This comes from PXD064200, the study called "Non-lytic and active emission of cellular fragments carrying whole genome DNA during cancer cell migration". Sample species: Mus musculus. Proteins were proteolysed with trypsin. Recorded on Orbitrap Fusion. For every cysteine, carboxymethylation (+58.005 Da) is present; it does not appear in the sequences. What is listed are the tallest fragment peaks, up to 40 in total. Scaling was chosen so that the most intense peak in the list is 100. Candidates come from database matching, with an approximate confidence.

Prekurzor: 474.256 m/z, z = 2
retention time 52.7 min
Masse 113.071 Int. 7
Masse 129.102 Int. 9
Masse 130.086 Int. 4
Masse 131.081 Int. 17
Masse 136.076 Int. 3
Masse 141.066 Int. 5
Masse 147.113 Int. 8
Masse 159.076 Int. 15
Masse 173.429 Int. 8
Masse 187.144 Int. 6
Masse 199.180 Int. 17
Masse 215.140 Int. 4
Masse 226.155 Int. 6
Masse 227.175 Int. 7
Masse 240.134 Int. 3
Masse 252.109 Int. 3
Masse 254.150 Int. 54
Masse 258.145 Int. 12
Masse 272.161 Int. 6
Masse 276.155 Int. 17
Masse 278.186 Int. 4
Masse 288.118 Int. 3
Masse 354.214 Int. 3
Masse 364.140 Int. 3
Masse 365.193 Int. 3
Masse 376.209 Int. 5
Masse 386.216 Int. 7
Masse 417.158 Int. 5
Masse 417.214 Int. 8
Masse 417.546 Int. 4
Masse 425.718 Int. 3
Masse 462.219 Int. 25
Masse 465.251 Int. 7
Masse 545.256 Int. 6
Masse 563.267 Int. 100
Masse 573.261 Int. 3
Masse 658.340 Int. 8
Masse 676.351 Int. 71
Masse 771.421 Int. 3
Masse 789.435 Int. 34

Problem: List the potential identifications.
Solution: GTLLTGEEK (confidence 99%)

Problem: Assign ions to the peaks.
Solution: 129.102 [y1-H2O]; 130.086 [y1-NH3]; 131.081 [a2]; 141.066 [b2-H2O]; 147.113 [y1]; 159.076 [b2]; 187.144 [int TL-CO]; 199.180 [int LL-CO]; 215.140 [int TL]; 227.175 [int LL]; 254.150 [b3-H2O]; 258.145 [y2-H2O]; 272.161 [b3]; 276.155 [y2]; 288.118 [int TGE]; 386.216 [y7-H2O(2+)]; 462.219 [y4]; 465.251 [prec-H2O(2+)]; 545.256 [y5-H2O]; 563.267 [y5]; 658.340 [y6-H2O]; 676.351 [y6]; 771.421 [y7-H2O]; 789.435 [y7]

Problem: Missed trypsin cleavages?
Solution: No missed sites.

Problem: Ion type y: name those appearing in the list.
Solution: y1, y2, y4, y5, y6 and y7.